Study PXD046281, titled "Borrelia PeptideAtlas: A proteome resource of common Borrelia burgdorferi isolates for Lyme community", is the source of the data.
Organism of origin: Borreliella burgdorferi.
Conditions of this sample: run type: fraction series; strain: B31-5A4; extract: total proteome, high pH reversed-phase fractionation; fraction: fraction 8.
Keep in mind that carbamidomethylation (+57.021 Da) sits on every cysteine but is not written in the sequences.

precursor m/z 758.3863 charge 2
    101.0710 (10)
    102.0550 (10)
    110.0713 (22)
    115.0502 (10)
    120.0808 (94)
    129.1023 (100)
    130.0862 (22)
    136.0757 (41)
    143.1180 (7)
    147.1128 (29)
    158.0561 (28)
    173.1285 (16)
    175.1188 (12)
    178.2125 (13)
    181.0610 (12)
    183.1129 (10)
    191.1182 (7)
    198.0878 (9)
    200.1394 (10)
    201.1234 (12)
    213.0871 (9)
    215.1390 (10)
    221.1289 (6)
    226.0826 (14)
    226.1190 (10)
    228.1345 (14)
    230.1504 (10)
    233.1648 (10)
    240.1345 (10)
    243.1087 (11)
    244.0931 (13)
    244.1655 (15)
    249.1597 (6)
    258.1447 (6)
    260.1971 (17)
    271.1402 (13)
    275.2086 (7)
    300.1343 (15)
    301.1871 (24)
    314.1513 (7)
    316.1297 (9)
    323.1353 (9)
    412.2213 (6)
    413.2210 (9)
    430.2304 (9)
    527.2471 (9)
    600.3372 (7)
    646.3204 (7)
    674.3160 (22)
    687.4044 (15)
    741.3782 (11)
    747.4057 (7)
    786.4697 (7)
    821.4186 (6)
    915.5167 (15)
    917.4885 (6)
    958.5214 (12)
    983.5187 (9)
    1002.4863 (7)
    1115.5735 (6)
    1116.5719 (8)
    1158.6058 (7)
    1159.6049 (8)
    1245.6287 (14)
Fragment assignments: no assignments
Top candidate: none found